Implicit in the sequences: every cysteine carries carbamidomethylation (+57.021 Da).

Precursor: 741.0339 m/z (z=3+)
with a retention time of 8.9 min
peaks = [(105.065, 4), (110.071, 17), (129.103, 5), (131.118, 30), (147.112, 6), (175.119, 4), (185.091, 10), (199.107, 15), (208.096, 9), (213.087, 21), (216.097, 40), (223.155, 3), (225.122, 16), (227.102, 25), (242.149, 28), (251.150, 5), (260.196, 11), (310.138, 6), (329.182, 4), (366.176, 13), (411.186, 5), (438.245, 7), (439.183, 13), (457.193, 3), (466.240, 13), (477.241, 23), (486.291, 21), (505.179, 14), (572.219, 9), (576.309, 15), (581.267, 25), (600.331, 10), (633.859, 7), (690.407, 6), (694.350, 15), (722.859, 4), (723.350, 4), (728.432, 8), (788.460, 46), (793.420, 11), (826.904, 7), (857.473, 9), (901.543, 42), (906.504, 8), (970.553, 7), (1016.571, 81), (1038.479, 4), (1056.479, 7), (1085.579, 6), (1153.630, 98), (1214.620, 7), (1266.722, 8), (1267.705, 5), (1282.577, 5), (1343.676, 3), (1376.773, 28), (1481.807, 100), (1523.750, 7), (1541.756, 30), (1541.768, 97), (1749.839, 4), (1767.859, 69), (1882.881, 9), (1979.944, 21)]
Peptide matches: {"LQPDPEPTEEDIEKNPELK": 0.99}
Mods: none; Theoretical neutral mass: 2220.0798 Da; Mass error: +0.0 ppm; Share of listed intensity explained: 32%; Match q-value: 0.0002; Order not shown by the fragments: L1-Q2, P5-E6, P16-E17
Peak annotations: y1 at 147.11, y2 at 260.20, y4 at 486.29, y5 at 600.33, y6 at 728.43, y7 at 857.47, y8 at 970.55, y9 at 1085.58, y10 at 1214.62, y11 at 1343.68, y12 2+ at 722.86, y13 at 1541.77, y15 at 1767.86, y16 at 1882.88, y17 at 1979.94, b2 at 242.15, y1-H2O at 129.10, y13-H2O at 1523.75, y14-H2O 2+ at 826.90, y15-H2O at 1749.84, b2-NH3 at 225.12, internal-PDP at 310.14, internal-PDPE at 439.18, internal-EPTE at 457.19, internal-PTEED at 572.22

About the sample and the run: The protease here was trypsin. The mass spectrometer used for acquisition was Orbitrap Fusion Lumos.